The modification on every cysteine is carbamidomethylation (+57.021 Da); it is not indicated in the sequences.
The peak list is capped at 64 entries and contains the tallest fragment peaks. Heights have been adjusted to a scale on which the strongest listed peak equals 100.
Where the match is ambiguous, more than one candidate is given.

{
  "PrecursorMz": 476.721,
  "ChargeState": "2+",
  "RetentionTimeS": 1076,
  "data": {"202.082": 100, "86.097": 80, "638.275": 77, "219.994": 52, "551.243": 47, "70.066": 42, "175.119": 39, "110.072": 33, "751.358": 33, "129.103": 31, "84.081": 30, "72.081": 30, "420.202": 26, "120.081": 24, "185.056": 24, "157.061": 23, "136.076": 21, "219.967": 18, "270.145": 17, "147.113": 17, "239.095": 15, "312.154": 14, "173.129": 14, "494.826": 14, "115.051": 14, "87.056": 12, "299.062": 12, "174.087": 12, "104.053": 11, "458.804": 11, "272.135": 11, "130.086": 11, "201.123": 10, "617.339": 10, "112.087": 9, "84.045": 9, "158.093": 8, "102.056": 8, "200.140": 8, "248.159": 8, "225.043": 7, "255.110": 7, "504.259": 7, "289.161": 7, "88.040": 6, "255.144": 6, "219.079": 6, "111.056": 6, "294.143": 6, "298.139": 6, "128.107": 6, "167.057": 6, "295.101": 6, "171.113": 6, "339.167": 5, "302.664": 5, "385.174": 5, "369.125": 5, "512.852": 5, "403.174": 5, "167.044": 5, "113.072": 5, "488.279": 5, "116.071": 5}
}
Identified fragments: 86.097 -> immonium L/I | 87.056 -> immonium N | 104.053 -> immonium M | 112.087 -> immonium R-NH3 | 158.093 -> y1-NH3 | 173.129 -> internal LS-CO | 174.087 -> a2 | 175.119 -> y1 | 185.056 -> b2-NH3 | 201.123 -> internal LS | 202.082 -> b2 | 219.079 -> internal SM | 272.135 -> y2-NH3 | 289.161 -> y2 | 298.139 -> b3-NH3 | 385.174 -> b4-NH3 | 403.174 -> y3-NH3 | 420.202 -> y3 | 551.243 -> y4 | 638.275 -> y5 | 751.358 -> y6
Call: SNLSMMNR (very high)
Mods: none | Chemical formula: C36H65N13O13S2 | Share of listed intensity explained: 48% | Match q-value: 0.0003 | Protein: FoP domain-containing protein, putative (PF3D7_0519700, C0H4F1) | Taxon: Plasmodium falciparum | Neutral mass: 951.427 Da

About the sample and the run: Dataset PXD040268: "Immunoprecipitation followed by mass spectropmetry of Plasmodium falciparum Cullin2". The sample analysed here came from Plasmodium falciparum 3D7. Conditions of this sample: material: asexual blood-stage parasites (saponin-isolated); genotype: PfCullin-2-cDDHA knock-in (HA-tagged); treatment: bait PfCullin-2-HA; extract: anti-HA immunoprecipitate. Enzyme used for proteolysis: trypsin. Fragmentation by HCD; spectra measured on Q Exactive HF.